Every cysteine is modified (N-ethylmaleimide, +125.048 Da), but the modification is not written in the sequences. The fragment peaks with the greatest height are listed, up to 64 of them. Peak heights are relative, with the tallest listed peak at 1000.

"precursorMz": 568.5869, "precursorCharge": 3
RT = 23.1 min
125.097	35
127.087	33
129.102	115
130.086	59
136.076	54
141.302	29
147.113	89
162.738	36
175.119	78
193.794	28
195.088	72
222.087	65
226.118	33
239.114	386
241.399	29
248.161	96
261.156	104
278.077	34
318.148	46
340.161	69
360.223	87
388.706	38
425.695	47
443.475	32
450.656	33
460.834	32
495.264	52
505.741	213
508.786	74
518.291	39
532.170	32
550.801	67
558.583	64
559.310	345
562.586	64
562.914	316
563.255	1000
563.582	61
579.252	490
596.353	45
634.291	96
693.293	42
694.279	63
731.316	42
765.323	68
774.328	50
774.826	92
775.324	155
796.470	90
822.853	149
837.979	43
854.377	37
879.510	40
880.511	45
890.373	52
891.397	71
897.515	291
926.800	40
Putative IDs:
1. RSGYDDRGYGGGGSGSR: 0.90
PTMs: none
Formula: C67H102N26O27
Calculated monoisotopic mass: 1702.7408 Da
Precursor mass error: -1.1 ppm
Intensity explained: 48%
Bonds covered: 7 of 16
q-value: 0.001
Precursor neutral mass: 1702.739 Da
Order not fixed by the main ion series: S2-D5, G8-Y9, G10-S14, G15-S16
Fragment assignments:
125.097	35 unknown
127.087	33 unknown
129.102	115 unknown
130.086	59 unknown
136.076	54 immonium Y
141.302	29 unknown
147.113	89 unknown
162.738	36 unknown
175.119	78 y1+
193.794	28 unknown
195.088	72 unknown
222.087	65 unknown
226.118	33 unknown
239.114	386 unknown
241.399	29 unknown
248.161	96 unknown
261.156	104 unknown
278.077	34 unknown
318.148	46 unknown
340.161	69 unknown
360.223	87 unknown
388.706	38 unknown
425.695	47 b7++
443.475	32 unknown
450.656	33 unknown
460.834	32 unknown
495.264	52 unknown
505.741	213 y11++
508.786	74 unknown
518.291	39 unknown
532.170	32 unknown
550.801	67 unknown
558.583	64 unknown
559.310	345 unknown
562.586	64 precursor-H2O+++
562.914	316 precursor-NH3+++
563.255	1000 y12++
563.582	61 unknown
579.252	490 b5+
596.353	45 unknown
634.291	96 y8+
693.293	42 b14++
694.279	63 b6+
731.316	42 unknown
765.323	68 b16++
774.328	50 y16++
774.826	92 y16++ M+1
775.324	155 y16++ M+2
796.470	90 unknown
822.853	149 unknown
837.979	43 unknown
854.377	37 y10+
879.510	40 unknown
880.511	45 unknown
890.373	52 b8-NH3+
891.397	71 unknown
897.515	291 unknown
926.800	40 unknown

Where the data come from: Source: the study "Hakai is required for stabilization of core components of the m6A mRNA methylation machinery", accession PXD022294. The material is from Drosophila melanogaster. The sample: strain: S2R+; material: cells; genotype: control knockdown (lacZ dsRNA). Digest: trypsin. Acquisition details: instrument Q Exactive Plus, fragmentation HCD.